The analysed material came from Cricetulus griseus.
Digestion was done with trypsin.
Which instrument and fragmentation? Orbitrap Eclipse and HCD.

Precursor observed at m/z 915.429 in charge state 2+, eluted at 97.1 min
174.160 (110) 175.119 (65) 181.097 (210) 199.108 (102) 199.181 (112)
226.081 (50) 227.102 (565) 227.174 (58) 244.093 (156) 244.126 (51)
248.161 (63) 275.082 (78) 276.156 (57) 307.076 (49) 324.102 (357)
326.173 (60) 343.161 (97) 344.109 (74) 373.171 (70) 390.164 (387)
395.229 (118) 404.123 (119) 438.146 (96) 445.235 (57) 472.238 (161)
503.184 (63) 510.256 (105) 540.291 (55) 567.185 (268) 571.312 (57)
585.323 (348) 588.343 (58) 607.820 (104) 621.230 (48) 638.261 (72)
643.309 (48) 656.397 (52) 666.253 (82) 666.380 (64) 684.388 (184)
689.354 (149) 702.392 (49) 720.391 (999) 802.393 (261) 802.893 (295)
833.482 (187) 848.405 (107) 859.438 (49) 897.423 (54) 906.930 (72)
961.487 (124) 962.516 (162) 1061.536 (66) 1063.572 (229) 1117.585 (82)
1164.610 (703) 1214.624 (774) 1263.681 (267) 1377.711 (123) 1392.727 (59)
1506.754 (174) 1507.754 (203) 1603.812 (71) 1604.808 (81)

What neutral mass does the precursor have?
1828.843 Da. Working: subtract the proton mass 1.00728 from the m/z, then multiply by 2.

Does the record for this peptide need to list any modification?
Yes. Reportable: carbamidomethylation on C2.

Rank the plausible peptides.
- YC[+57.0215]NEVTTEIPLDFTK (prob. 99%)

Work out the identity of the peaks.
720.39,y6
1164.61,y10
324.10,b2
567.19,b4
1263.68,y11
1063.57,y9
1507.75,y13 M+1
833.48,y7
1506.75,y13
962.52,y8
404.12,int C[+57.0215]NE
395.23,y3
510.26,y4
343.16,int NEV
438.15,b3
666.25,b5
638.26,a5
906.93,p-NH3++
248.16,y2
326.17,int PLD
1392.73,y12
702.39,y6-H2O

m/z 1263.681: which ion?
The ion y11 accounts for m/z 1263.681: the last 11 residues (VTTEIPLDFTK), charge 1+.

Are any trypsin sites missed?
Missed cleavages: none.

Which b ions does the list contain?
b2, b3, b4 and b5.

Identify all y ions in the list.
y2, y3, y4, y6, y7, y8, y9, y10, y11, y12 and y13.